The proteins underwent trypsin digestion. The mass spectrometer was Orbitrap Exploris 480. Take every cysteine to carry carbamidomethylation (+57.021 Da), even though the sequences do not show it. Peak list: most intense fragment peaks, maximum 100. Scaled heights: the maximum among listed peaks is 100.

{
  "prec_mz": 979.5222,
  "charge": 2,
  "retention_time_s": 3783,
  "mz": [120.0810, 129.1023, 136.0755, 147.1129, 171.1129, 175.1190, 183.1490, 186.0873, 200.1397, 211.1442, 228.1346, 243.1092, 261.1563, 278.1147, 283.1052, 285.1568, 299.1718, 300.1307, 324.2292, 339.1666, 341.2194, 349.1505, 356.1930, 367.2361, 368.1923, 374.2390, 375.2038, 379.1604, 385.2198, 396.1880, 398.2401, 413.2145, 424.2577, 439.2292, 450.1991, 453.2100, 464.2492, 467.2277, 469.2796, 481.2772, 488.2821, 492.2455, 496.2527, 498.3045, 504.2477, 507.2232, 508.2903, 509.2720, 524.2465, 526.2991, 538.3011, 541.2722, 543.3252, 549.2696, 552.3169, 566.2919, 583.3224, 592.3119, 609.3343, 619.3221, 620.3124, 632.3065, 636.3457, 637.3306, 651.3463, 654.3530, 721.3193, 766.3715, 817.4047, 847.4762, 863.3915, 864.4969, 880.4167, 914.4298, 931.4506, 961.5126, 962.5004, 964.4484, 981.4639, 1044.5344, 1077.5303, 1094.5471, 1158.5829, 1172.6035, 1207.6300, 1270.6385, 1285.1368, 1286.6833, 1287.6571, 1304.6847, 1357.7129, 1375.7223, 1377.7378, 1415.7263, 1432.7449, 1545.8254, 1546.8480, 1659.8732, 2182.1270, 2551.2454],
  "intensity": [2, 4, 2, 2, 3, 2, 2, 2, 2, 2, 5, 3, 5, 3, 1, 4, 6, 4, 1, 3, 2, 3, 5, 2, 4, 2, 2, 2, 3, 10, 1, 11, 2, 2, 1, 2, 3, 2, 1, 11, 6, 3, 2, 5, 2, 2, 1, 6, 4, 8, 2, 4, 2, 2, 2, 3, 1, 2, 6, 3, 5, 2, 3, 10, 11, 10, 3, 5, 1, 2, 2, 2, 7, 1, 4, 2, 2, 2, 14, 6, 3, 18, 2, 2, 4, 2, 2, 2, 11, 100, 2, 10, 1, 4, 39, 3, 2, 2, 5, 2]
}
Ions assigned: 147.1129 y1 | 261.1563 y2 | 374.2390 y3 | 488.2821 y4 | 651.3463 y5 | 766.3715 y6 | 880.4167 y7 | 981.4639 y8 | 1094.5471 y9 | 1207.6300 y10 | 1304.6847 y11 | 1375.7223 y12 | 1432.7449 y13 | 1545.8254 y14 | 1659.8732 y15 | 171.1129 b2 | 299.1718 b3 | 413.2145 b4 | 526.2991 b5 | 583.3224 b6 | 654.3530 b7 | 864.4969 b9 | 129.1023 y1-H2O | 863.3915 y7-NH3 | 1077.5303 y9-NH3 | 1286.6833 y11-H2O | 1287.6571 y11-NH3 | 1357.7129 y12-H2O | 1415.7263 y13-NH3 | 396.1880 b4-NH3 | 508.2903 b5-H2O | 509.2720 b5-NH3 | 566.2919 b6-NH3 | 636.3457 b7-H2O | 637.3306 b7-NH3 | 385.2198 a4 | 498.3045 a5 | 183.1490 internal PI-CO | 186.0873 internal GQ | 200.1397 internal NL-CO | 211.1442 internal PI | 228.1346 internal NL | 243.1092 internal QN | 278.1147 internal YN | 285.1568 internal NLG | 300.1307 internal GQN | 324.2292 internal PIL | 356.1930 internal QNL | 136.0755 immonium Y
Ranking: {"LGQNLGAPILTNDYNLNK": "99%"}
PTMs: none
Chemical formula: C86H140N24O28
Monoisotopic mass: 1957.0269 Da
Backbone bonds with an ion: 16 of 17
Order not fixed by the main ion series: L1-G2